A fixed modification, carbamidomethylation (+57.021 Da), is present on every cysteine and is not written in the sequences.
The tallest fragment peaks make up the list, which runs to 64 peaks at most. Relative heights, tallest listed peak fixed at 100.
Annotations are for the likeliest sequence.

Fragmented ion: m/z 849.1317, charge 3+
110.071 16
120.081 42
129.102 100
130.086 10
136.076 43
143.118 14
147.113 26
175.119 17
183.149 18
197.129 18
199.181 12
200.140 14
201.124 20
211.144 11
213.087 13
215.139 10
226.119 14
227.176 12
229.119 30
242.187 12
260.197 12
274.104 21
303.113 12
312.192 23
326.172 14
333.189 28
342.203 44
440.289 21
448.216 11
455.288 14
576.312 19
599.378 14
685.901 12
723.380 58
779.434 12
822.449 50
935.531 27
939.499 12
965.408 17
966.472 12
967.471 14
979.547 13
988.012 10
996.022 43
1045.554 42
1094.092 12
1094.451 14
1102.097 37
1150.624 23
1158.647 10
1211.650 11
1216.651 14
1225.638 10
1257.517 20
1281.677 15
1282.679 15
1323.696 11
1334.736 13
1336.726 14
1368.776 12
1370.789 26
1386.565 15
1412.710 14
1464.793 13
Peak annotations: imm F = 120.081; y(1) = 175.119; internal IL-CO = 199.181; a(2) = 201.124; internal IL = 227.176; b(2) = 229.119; internal DSA = 274.104; y(3) = 333.189; b(3) = 342.203; internal ILVN = 440.289; y(4) = 448.216; b(4) = 455.288; y(5) = 576.312; y(6) = 723.380; y(7) = 822.449; y(8) = 935.531; y(18)²⁺ = 996.022; y(19)²⁺ = 1045.554; y(20)²⁺ = 1102.097; y(10) = 1150.624; y(21)²⁺ = 1158.647; b(12) = 1281.677; b(12) M+1 = 1282.679; y(12) = 1334.736
Proposed sequence: LDILVNGDRVDALSQLVFKDSAR as its M+1 isotope, high
Modified residues: none
Matched intensity: 48%

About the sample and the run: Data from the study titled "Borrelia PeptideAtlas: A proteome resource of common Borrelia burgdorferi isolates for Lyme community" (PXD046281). Organism(s): Borreliella burgdorferi. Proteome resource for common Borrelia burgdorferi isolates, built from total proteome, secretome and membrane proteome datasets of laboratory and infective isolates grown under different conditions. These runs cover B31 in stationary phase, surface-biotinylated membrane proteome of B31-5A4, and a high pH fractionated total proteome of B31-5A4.